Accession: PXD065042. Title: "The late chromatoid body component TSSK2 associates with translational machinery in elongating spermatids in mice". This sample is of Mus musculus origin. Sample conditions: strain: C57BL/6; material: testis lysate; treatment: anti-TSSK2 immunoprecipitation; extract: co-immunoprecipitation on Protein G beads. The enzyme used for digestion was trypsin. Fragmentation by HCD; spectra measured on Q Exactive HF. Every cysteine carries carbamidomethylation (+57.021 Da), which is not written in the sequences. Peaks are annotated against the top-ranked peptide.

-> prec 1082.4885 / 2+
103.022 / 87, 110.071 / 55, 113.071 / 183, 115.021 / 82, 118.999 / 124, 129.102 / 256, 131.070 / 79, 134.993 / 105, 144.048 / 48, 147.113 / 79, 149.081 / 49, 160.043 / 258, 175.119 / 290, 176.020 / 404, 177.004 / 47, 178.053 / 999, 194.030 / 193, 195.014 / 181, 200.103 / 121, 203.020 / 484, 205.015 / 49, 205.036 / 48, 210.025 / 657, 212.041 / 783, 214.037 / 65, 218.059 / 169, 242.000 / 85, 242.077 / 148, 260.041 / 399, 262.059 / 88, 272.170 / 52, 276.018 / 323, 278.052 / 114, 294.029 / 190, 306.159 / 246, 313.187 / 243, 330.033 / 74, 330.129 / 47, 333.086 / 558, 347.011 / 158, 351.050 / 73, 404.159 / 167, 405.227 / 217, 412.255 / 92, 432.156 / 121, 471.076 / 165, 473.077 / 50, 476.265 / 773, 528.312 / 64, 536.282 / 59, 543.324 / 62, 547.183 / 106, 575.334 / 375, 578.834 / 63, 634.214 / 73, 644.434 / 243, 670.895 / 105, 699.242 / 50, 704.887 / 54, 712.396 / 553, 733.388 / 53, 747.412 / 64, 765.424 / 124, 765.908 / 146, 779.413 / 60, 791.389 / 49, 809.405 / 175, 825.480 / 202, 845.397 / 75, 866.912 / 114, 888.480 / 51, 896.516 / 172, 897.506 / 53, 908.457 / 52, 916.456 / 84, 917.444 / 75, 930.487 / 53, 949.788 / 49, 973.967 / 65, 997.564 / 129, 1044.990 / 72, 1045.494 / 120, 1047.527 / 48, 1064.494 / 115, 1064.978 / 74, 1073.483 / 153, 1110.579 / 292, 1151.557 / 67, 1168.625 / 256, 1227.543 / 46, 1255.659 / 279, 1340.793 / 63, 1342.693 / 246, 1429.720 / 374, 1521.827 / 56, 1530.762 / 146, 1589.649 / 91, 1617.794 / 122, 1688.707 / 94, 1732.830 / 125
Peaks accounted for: 175.12 y1 +R; 306.16 y2 +M; 405.23 y3 +V; 476.27 y4 +A; 575.33 y5 +V; 712.40 y6 +H; 825.48 y7 +L; 896.52 y8 +A; 997.56 y9 +T; 1168.63 y11 +GN; 1255.66 y12 +S; 1342.69 y13 +S; 1429.72 y14 +S; 1530.76 y15 +T; 1617.79 y16 +S; 809.41 y16^2; 1732.83 y17 +D; 866.91 y17^2; 916.46 y18^2 +V; 973.97 y19^2 +D; 218.06 b2 +GC; 333.09 b3 +D; 432.16 b4 +V; 547.18 b5 +D; 634.21 b6 +S; 1589.65 b16; 1688.71 b17 +V; 404.16 a4; 1073.48 precursor-H2O^2; 330.13 internal DVD; 110.07 Imm-H
What it could be:
1. GCDVDSTSSSGNTALHVAVMR - 99%
Mods: only the fixed ones; Elemental formula: C85H142N28O34S2; Share of listed intensity explained: 39%; Bonds covered: 18 of 20; Protein's organism: Mus musculus; Stretches of unproven order: G1-C2, G11-N12